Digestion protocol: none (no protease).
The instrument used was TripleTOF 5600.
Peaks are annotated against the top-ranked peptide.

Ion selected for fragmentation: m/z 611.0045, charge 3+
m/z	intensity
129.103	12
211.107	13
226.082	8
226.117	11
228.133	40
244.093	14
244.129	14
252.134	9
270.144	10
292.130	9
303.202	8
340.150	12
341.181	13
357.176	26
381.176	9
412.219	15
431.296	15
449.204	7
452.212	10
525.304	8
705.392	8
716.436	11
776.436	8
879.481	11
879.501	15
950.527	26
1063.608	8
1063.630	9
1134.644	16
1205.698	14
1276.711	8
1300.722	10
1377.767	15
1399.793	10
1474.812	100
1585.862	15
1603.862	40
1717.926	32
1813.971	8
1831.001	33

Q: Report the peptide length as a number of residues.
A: 18 residues long.

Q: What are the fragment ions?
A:
y3 303.202
y4 431.296
y7 716.436
y8 879.501
y9 950.527
y10 1063.608
y11 1134.644
y12 1205.698
y13 1276.711
y14 1377.767
y15 1474.812
y16 1603.862
y17 1717.926
b2 228.133
b3 357.176
y16-H2O 1585.862
b2-NH3 211.107
b3-NH3 340.150
NE-H2O internal 226.082
NE internal 244.093
DK internal 244.129
PTA-H2O internal 252.134
PTA internal 270.144
AYG internal 292.130
PTAA internal 341.181
PTAAA internal 412.219
YGLD internal 449.204
PTAAAI internal 525.304

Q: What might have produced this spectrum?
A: INEPTAAAIAYGLDKKVG, probability 99%

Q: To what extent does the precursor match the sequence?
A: The error is +1.6 ppm relative to the theoretical m/z of 611.0035.

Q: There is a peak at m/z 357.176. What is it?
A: m/z: 357.176 | Ion: b3 | Description: the first 3 residues (INE), charge 1+